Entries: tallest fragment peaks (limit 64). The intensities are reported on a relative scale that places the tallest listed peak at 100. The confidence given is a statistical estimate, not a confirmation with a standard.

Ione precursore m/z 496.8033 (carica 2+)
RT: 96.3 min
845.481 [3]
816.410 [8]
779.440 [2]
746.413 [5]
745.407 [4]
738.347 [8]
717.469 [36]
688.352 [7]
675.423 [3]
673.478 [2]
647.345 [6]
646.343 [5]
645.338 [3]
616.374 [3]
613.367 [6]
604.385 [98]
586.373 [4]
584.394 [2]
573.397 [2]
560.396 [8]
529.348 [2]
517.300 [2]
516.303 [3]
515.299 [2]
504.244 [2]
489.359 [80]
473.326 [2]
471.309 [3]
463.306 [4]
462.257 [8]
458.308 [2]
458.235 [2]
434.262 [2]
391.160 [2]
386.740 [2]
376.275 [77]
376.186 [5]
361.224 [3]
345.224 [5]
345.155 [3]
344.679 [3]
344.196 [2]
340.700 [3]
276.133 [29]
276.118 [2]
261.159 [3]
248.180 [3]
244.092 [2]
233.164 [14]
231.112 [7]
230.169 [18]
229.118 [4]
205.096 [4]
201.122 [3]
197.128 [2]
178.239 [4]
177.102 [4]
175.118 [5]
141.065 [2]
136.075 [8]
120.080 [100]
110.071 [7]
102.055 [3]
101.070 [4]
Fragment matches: y1 +K[+229.1629] = 376.28 | y2 +L = 489.36 | y3 +D = 604.39 | y4 +L = 717.47 | b3 +AGF = 276.13 | b5 +LD = 504.24 | y3-H2O = 586.37 | a2 = 101.07 | internal-GF-CO = 177.10 | internal-LD-CO = 201.12 | internal-GF = 205.10 | internal-LD = 229.12 | internal-FL-CO = 233.16 | internal-FL = 261.16 | internal-FLD = 376.19 | imm. F = 120.08 | intact tag = 230.17
Possible sequences:
#1 AGFLDLK[+229.1629] (confidence 0.90)
Order not fixed by the main ion series: A1-F3

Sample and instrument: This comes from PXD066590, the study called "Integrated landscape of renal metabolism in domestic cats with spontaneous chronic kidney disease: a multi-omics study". Derived from Felis catus. The protease here was trypsin. For these measurements the instrument was Orbitrap Fusion Lumos.